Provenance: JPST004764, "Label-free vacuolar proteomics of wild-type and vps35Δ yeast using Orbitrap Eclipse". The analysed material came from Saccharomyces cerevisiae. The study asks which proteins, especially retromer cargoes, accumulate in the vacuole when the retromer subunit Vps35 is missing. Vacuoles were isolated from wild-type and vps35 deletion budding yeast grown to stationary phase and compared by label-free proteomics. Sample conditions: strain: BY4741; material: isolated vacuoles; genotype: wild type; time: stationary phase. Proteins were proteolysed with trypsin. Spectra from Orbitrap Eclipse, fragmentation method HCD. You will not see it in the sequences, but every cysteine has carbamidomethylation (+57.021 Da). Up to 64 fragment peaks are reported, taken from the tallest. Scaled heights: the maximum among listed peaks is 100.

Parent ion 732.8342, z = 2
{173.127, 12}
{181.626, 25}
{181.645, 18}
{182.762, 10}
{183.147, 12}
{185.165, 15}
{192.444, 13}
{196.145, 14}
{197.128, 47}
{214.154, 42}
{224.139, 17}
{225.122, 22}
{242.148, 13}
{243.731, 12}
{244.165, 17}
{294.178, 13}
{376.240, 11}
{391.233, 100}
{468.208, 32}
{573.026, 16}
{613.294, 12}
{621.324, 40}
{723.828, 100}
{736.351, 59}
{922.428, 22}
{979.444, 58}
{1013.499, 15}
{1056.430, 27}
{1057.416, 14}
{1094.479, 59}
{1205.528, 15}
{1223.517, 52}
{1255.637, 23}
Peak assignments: 294.18 [y2], 391.23 [y3], 621.32 [y5], 736.35 [y6], 922.43 [y7], 979.44 [y8], 1094.48 [y9], 1223.52 [y10], 242.15 [b2], 1205.53 [y10-H2O], 224.14 [b2-H2O], 225.12 [b2-NH3], 468.21 [b4-H2O], 1056.43 [b9-H2O], 1057.42 [b9-NH3], 214.15 [a2], 723.83 [precursor-H2O^2+]
Sequence: QLEDGWDTEPFK
ID confidence: secure
Theoretical neutral mass: 1463.6569 Da
Precursor error: -2.1 ppm
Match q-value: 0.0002
Protein: Cys-Gly metallodipeptidase DUG1 (DUG1, P43616)
Neutral mass: 1463.654 Da
Cleavage: one end was not made by the enzyme
Order not fixed by the main ion series: Q1-L2, T8-E9, F11-K12